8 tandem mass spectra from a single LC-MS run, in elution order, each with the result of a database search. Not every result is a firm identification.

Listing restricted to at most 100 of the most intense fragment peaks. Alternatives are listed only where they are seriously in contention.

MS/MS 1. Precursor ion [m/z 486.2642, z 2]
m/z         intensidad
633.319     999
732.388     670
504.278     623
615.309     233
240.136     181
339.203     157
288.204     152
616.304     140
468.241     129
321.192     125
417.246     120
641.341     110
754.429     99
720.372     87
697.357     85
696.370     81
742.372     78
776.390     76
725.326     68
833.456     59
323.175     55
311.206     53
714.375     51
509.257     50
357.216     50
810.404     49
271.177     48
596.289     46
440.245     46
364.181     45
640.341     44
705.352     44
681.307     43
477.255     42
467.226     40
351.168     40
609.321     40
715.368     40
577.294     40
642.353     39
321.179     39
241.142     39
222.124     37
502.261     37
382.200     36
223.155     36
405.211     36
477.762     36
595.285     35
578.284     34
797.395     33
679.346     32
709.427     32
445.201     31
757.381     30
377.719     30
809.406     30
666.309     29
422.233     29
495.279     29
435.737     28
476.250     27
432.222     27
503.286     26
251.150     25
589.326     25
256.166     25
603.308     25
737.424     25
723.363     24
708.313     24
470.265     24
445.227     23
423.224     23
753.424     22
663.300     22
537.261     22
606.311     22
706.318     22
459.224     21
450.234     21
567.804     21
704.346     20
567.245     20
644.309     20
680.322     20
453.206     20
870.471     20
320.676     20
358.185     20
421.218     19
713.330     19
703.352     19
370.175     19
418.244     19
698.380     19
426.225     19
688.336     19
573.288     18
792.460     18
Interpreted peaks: [(288.204, "y2 +LR"), (417.246, "y3 +E"), (504.278, "y4 +S"), (633.319, "y5 +E"), (732.388, "y6 +V"), (240.136, "b2 +(pyro)-EK"), (339.203, "b3 +V"), (468.241, "b4 +E"), (797.395, "b7 +SEL"), (271.177, "y2-NH3"), (615.309, "y5-H2O"), (714.375, "y6-H2O"), (715.368, "y6-NH3"), (358.185, "y6-NH3 2+"), (422.233, "y7-NH3 2+"), (222.124, "b2-H2O"), (321.192, "b3-H2O"), (450.234, "b4-H2O"), (537.261, "b5-H2O"), (666.309, "b6-H2O"), (311.206, "a3"), (477.255, "precursor-H2O 2+"), (357.216, "int(KVE)")]
Suggested sequence: (pyro)-EKVESELR (70%) or another sequence or form (30%)

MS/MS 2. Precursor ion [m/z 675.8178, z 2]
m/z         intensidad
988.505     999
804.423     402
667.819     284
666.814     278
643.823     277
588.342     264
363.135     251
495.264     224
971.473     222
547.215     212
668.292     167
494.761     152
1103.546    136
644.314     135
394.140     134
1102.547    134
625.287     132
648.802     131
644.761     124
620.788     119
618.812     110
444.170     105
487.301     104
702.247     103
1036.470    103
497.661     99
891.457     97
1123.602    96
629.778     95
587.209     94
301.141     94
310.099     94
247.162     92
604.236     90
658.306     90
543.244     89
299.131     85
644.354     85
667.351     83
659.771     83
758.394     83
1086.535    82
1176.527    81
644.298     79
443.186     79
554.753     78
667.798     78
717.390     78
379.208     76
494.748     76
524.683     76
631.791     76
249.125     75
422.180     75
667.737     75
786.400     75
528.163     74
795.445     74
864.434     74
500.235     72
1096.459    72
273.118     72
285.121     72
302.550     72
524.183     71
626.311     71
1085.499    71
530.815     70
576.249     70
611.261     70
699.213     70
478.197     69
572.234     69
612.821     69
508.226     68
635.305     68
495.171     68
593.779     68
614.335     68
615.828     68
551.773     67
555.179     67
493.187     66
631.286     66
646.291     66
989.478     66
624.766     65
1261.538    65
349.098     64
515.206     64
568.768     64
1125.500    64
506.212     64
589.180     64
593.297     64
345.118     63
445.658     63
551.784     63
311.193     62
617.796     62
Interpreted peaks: [(588.342, "y5"), (717.390, "y6 +E"), (804.423, "y7 +S"), (891.457, "y8 +S"), (988.505, "y9 +P"), (494.761, "y9 2+"), (1102.547, "y10 +N"), (551.773, "y10 2+"), (625.287, "y11 2+ +M(ox)"), (363.135, "b3 +TM(ox)N"), (547.215, "b5 +PS"), (1176.527, "b11"), (273.118, "y2-NH3"), (786.400, "y7-H2O"), (971.473, "y9-NH3"), (593.297, "y11-CH4SO 2+"), (345.118, "b3-H2O"), (643.823, "precursor-CH4SO 2+"), (666.814, "precursor-H2O 2+"), (1103.546, "y10 13C")]
Suggested sequence: TM(ox)NPSSEGLKDR (99%)
Molecular formula: C53H91N17O22S; Mass error: -2.6 ppm; Share of listed intensity explained: 37%; Source protein: Cytoplasmic dynein 1 heavy chain 1 (DYNC1H1, Q14204); Cleavage: one end was not made by the enzyme

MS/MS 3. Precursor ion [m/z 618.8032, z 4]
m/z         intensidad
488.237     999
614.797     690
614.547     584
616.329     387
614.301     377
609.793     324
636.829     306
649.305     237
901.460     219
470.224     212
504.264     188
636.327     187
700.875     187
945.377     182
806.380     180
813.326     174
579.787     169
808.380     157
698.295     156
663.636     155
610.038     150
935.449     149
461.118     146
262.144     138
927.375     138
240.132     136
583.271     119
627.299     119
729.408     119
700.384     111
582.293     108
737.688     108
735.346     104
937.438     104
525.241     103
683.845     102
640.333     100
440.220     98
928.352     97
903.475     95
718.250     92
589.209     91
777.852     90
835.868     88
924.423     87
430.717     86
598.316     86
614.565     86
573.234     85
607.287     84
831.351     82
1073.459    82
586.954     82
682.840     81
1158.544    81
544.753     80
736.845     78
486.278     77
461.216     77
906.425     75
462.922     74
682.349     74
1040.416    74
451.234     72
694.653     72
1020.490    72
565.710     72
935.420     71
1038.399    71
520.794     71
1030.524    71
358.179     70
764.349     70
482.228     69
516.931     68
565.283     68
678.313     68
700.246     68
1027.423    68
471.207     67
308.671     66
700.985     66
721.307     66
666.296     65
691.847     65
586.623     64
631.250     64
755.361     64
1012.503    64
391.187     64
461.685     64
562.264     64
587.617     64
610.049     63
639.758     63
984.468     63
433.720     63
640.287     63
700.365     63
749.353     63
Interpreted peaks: [(262.144, "y2 +DK"), (391.187, "y3 +E"), (488.237, "y4 +P"), (616.329, "y5 +K"), (308.671, "y5 2+"), (729.408, "y6 +I"), (901.460, "y8 +DG"), (451.234, "y8 2+"), (1158.544, "y10 +EQ"), (579.787, "y10 2+"), (636.327, "y11 2+ +I"), (700.384, "y12 2+ +K"), (586.623, "y15 3+ +DDQ"), (945.377, "b8"), (1073.459, "b9 +Q"), (737.688, "b19 3+"), (470.224, "y4-H2O"), (471.207, "y4-NH3"), (598.316, "y5-H2O"), (1012.503, "y9-NH3"), (582.293, "b5-H2O"), (583.271, "b5-NH3"), (698.295, "b6-NH3"), (813.326, "b7-NH3"), (927.375, "b8-H2O"), (928.352, "b8-NH3"), (649.305, "b11-NH3 2+"), (777.852, "b13-NH3 2+"), (984.468, "b17-NH3 2+"), (614.301, "precursor-H2O 4+"), (614.547, "precursor-NH3 4+"), (461.118, "int(N(deam)DDD)"), (586.954, "y15 3+ 13C"), (614.797, "precursor-NH3 4+ 13C")]
Suggested sequence: QVEKN(deam)DDDQKIEQDGIKPEDK (85%) or Q(deam)VEKNDDDQKIEQDGIKPEDK (10%)
Molecular formula: C102H166N28O43; Mass error: +7.0 ppm; Share of listed intensity explained: 51%; Source protein: Neuromodulin (GAP43, P17677)

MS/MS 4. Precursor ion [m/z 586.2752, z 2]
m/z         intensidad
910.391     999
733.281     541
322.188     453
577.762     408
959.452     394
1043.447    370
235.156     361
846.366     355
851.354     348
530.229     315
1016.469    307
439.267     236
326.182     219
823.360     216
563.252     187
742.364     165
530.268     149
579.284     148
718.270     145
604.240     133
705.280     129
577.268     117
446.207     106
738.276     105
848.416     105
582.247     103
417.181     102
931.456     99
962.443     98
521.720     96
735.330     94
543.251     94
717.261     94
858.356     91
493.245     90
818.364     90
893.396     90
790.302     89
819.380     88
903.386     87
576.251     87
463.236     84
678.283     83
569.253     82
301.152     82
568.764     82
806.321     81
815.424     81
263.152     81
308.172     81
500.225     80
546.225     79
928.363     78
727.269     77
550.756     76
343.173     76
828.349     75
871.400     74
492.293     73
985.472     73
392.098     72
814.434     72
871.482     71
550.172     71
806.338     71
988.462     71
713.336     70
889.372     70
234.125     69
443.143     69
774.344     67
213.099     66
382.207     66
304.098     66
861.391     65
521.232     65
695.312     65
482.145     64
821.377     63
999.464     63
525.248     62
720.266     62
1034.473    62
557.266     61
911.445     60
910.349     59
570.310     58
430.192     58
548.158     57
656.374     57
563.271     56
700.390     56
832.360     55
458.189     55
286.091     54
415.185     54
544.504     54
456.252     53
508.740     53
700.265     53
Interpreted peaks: [(213.099, "y2 +GH"), (326.182, "y3 +L"), (439.267, "y4 +L"), (871.400, "y7 +EC(pam)E"), (1043.447, "y9 +GD"), (301.152, "b3 +KGD"), (430.192, "b4 +E"), (604.240, "b5 +C(pam)"), (733.281, "b6 +E"), (846.366, "b7 +L"), (959.452, "b8 +L"), (1016.469, "b9 +G"), (508.740, "b9 2+"), (308.172, "y3-H2O"), (828.349, "b7-H2O"), (500.225, "b9-NH3 2+"), (931.456, "a8"), (577.268, "precursor-H2O 2+"), (577.762, "precursor-NH3 2+"), (417.181, "int(C(pam)EL)"), (530.268, "int(C(pam)ELL)"), (546.225, "int(EC(pam)EL)")]
Suggested sequence: KGDEC(pam)ELLGH (99%)
Molecular formula: C48H78N14O18S; Mass error: +1.6 ppm; Share of listed intensity explained: 33%; Source protein: Elongation factor Tu, mitochondrial (TUFM, P49411); Cleavage: one end was not made by the enzyme

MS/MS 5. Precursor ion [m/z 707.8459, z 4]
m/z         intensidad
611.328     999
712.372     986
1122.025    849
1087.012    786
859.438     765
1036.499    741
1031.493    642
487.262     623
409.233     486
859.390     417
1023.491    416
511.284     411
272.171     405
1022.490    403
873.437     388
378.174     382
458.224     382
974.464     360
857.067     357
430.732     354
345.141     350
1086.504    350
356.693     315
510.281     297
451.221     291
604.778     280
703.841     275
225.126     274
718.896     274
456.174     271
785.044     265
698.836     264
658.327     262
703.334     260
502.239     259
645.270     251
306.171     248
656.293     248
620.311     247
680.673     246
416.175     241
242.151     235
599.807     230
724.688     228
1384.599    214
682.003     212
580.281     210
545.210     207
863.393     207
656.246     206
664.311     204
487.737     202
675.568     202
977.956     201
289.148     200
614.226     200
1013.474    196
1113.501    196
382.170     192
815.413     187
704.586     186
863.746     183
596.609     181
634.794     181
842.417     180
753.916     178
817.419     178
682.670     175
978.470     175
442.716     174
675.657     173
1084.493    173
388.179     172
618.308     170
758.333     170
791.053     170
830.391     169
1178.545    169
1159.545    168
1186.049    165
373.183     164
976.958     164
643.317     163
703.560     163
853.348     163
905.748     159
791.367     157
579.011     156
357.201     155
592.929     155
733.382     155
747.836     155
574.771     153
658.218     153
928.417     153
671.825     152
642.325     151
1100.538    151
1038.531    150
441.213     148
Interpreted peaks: [(272.171, "y2 +PR"), (409.233, "y3 +H"), (510.281, "y4 +T"), (611.328, "y5 +T"), (306.171, "y5 2+"), (712.372, "y6 +T"), (356.693, "y6 2+"), (859.438, "y7 +F"), (974.464, "y8 +D"), (487.737, "y8 2+"), (1031.493, "y9 +G"), (1159.545, "y10 +Q"), (580.281, "y10 2+"), (1086.504, "y19 2+"), (724.688, "y19 3+"), (1122.025, "y20 2+ +A"), (1186.049, "y21 2+ +Q"), (791.053, "y21 3+"), (905.748, "y24 3+ +QTD"), (242.151, "b2 +LQ"), (458.224, "b4 +TD"), (1100.538, "b10"), (842.417, "y7-NH3"), (1013.474, "y9-H2O"), (977.956, "y17-NH3 2+"), (1113.501, "y20-NH3 2+"), (225.126, "b2-NH3"), (976.958, "b18-NH3 2+"), (703.334, "precursor-H2O 4+"), (345.141, "int(QTD)"), (416.175, "int(TDQA)"), (441.213, "int(TTTH)"), (451.221, "int(FTTT)"), (1087.012, "y19 2+ 13C")]
Suggested sequence: LQTDQAEASRPQWGTQGDFTTTHPR (99%)
Molecular formula: C120H182N38O42; Mass error: +9.6 ppm; Share of listed intensity explained: 44%; Source protein: Calcium-dependent secretion activator 2 (CADPS2, Q86UW7)

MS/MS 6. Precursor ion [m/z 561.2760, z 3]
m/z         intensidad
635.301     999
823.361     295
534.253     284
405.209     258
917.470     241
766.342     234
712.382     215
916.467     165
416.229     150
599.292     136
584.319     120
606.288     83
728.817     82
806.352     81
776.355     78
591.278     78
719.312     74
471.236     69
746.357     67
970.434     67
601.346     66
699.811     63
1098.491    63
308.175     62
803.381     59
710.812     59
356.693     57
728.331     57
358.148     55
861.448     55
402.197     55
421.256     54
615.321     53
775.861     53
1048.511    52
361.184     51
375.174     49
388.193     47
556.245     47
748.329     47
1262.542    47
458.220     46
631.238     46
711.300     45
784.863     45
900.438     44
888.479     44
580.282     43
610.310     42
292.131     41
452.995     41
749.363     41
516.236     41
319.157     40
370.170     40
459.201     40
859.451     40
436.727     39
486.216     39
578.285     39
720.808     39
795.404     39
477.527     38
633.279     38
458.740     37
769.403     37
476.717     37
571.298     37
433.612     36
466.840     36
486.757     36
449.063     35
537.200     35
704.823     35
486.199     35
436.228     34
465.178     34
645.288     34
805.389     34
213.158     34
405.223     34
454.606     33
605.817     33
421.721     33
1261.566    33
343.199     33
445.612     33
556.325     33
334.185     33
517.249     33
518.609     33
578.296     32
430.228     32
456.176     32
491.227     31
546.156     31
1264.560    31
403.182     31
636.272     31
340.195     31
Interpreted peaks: [(405.209, "y3 +TER"), (534.253, "y4 +E"), (635.301, "y5 +T"), (766.342, "y6 +M"), (823.361, "y7 +G"), (970.434, "y8 +F"), (1098.491, "y9 +Q"), (1261.566, "y10 +Y"), (699.811, "y11 2+ +H"), (728.331, "y12 2+ +G"), (784.863, "y13 2+ +L"), (421.256, "b4"), (584.319, "b5 +Y"), (712.382, "b6 +Q"), (356.693, "b6 2+"), (859.451, "b7 +F"), (430.228, "b7 2+"), (916.467, "b8 +G"), (458.740, "b8 2+"), (516.236, "y4-H2O"), (748.329, "y6-H2O"), (403.182, "y7-H2O 2+"), (476.717, "y8-H2O 2+"), (719.312, "y12-H2O 2+"), (775.861, "y13-H2O 2+"), (776.355, "y13-NH3 2+"), (421.721, "b7-NH3 2+"), (556.325, "a5"), (888.479, "a8"), (292.131, "int(YQ)"), (308.175, "int(LGH)"), (471.236, "int(LGHY)")]
Suggested sequence: LLGHYQFGMTETER (99%)
Molecular formula: C74H112N20O23S; Mass error: +7.8 ppm; Share of listed intensity explained: 53%; Source protein: Small G protein signaling modulator 1 (SGSM1, Q2NKQ1); Cleavage: one end was not made by the enzyme

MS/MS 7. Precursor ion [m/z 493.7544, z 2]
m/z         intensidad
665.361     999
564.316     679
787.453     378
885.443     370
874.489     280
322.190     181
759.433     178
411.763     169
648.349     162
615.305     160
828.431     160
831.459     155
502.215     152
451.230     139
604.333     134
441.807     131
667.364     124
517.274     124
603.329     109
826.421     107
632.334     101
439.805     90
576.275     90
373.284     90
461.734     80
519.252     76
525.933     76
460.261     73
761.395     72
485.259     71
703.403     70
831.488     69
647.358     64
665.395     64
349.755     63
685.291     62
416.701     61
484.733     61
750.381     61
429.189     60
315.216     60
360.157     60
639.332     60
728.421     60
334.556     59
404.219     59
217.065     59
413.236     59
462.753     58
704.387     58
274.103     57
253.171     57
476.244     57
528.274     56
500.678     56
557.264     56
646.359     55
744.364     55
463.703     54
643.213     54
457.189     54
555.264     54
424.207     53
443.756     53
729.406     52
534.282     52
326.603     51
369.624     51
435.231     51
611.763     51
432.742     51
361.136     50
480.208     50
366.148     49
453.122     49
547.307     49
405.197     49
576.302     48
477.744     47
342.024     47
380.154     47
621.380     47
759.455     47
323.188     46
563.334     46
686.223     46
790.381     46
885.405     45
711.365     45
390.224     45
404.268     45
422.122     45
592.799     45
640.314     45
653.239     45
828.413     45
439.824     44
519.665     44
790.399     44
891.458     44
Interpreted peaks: [(322.190, "y2 +FR"), (451.230, "y3 +E"), (564.316, "y4 +L"), (665.361, "y5 +T"), (828.431, "y6 +Y"), (885.443, "y7 +G"), (647.358, "y5-H2O")]
Suggested sequence: TGYTLEFR (99%)
Molecular formula: C45H67N11O14; Mass error: +7.4 ppm; Share of listed intensity explained: 28%; Source protein: Fascin (FSCN1, Q16658); Cleavage: one end was not made by the enzyme

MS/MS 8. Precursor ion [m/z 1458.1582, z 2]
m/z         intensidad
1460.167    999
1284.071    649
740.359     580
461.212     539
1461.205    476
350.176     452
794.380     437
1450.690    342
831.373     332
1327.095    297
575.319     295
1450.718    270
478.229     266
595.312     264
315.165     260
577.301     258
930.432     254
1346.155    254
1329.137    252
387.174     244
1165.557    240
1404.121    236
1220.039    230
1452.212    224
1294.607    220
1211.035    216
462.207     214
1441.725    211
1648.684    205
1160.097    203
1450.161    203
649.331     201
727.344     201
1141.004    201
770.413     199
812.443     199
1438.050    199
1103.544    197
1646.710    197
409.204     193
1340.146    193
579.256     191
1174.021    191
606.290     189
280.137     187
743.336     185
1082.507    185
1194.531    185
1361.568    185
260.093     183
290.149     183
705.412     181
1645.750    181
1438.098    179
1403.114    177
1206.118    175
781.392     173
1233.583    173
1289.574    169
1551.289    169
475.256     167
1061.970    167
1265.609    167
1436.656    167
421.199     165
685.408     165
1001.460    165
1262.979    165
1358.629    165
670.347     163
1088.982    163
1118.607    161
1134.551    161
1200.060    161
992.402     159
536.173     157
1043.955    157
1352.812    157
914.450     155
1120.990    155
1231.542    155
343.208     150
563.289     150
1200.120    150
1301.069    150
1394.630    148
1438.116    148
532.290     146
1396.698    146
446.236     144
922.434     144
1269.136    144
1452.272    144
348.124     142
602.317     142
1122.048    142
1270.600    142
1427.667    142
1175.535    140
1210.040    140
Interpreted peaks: [(350.176, "y3 +SPF"), (577.301, "y5 +QV"), (740.359, "y6 +Y"), (1082.507, "y9 +DVQ"), (1270.600, "y11 +TS"), (348.124, "b3 +M(ox)EA"), (461.212, "b4 +I"), (831.373, "b7 +PC(pam)V"), (930.432, "b8 +V"), (1231.542, "b11 +GDE"), (1645.750, "b14 +EVW")]
Suggested sequence: M(ox)EAIPC(pam)VVGDEEVWTSDVQYQVSPF (85%) or another sequence or form (15%)
Molecular formula: C129H191N29O44S2; Mass error: -0.8 ppm; Share of listed intensity explained: 15%; Source protein: Delta-1-pyrroline-5-carboxylate dehydrogenase, mitochondrial (ALDH4A1, P30038); Cleavage: one end was not made by the enzyme

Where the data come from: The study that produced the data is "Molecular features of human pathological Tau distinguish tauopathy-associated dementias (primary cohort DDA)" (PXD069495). In terms of species, the sample is from Homo sapiens. Conditions of this sample: material: cerebral cortex; clinical group: chronic traumatic encephalopathy; extract: sarkosyl-insoluble fraction. The proteins had been digested by trypsin. The spectra were recorded on timsTOF Pro.